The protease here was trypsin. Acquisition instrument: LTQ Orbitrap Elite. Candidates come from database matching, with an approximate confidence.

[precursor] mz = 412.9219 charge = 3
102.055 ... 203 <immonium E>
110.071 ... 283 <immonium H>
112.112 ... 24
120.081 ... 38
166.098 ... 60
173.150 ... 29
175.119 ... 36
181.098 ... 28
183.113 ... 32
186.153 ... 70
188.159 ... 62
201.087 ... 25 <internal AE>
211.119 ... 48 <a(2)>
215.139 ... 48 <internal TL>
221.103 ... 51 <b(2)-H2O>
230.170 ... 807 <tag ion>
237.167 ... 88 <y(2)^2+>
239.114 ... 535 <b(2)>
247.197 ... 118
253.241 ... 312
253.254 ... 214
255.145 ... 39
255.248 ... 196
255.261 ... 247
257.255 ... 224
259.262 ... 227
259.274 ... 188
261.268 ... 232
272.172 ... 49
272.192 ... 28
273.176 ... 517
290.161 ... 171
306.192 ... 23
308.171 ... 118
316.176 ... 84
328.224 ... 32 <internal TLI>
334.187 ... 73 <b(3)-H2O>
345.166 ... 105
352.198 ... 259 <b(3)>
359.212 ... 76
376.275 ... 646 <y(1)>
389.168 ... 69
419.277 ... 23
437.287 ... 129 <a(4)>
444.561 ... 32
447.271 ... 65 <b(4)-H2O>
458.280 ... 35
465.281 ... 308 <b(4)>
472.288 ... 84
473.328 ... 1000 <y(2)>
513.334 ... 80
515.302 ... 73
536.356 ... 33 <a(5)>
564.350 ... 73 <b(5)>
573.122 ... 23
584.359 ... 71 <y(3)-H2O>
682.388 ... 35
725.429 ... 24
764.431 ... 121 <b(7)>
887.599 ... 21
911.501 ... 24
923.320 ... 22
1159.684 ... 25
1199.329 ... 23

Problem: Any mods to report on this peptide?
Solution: Yes. To report: a TMT 6/10/11-plex tag on K9.

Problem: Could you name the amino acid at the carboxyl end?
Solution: Lysine, i.e. K.

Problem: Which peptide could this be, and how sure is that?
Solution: HTLIVAEPK(tmt) [very strong, 99%]